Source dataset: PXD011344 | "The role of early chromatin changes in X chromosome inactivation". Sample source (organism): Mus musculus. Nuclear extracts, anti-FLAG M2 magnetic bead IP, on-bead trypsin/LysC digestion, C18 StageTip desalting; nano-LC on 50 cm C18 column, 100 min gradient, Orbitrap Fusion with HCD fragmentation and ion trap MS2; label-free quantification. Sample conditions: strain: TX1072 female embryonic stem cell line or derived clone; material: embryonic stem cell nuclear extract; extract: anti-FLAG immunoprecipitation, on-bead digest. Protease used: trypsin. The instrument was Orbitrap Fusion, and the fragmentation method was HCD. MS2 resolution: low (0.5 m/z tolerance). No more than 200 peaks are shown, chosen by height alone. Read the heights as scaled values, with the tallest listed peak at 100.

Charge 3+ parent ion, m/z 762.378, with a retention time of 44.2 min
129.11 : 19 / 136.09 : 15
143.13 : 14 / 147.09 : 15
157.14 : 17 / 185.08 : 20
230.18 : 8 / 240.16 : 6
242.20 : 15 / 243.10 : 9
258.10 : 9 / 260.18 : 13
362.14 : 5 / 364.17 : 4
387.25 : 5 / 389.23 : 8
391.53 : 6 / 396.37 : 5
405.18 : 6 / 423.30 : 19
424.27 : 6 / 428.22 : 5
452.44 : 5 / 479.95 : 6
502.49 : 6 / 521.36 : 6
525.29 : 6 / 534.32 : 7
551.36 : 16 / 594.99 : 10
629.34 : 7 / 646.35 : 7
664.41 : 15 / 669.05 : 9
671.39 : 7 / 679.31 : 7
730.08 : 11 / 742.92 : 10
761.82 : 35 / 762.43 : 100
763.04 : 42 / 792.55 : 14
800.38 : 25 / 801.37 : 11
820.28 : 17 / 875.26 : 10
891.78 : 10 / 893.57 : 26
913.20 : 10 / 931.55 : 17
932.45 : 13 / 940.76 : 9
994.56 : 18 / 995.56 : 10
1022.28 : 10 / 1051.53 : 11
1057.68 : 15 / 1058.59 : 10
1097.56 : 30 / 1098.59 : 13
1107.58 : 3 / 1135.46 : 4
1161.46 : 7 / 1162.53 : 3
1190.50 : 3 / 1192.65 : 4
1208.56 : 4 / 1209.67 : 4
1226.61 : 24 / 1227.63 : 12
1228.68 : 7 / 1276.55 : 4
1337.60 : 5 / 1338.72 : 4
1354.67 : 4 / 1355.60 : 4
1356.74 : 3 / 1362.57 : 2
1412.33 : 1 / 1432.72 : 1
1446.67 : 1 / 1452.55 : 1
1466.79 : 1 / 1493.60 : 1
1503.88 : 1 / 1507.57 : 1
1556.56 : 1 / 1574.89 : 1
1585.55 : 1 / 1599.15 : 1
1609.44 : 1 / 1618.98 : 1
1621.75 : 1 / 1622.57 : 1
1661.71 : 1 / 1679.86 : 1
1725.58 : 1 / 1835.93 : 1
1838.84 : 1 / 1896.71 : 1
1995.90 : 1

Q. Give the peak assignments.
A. y1-H2O (129.11), Imm-Y (136.09), y1 (147.09), a2 (157.14), b2 (185.08), y2-H2O (242.20), a3 (258.10), y2 (260.18), y3-H2O (405.18), y3 (423.30), y3 isotope (424.27), b9-H2O++ (521.36), b5-H2O (525.29), y4-NH3 (534.32), y4 (551.36), b10++ (594.99), y5 (664.41), y11-H2O++ (669.05), b6 (671.39), y6 (792.55), b7 (800.38), b7 isotope (801.37), y7 (893.57), b8 (931.55), y8 (994.56), y8 isotope (995.56), y9 (1097.56), y9 isotope (1098.59), y10-H2O (1208.56), y10 (1226.61), y10 isotope (1227.63), y11-NH3 (1337.60), y11-NH3 isotope (1338.72), y11 (1354.67), b13 (1493.60), b14 (1621.75), b14 isotope (1622.57)

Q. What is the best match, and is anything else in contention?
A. LATKEQEMQECTTQIQYLK [99%]

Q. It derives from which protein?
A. Pre-mRNA-splicing regulator WTAP (Wtap, Q9ER69), residues 80 to 98.

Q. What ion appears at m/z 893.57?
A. That peak, m/z 893.57, is y7: the last 7 residues (TQIQYLK), charge 1+.

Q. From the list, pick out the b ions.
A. b2, b6, b7, b8, b10, b13 and b14.

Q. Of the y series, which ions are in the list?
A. y1, y2, y3, y4, y5, y6, y7, y8, y9, y10 and y11.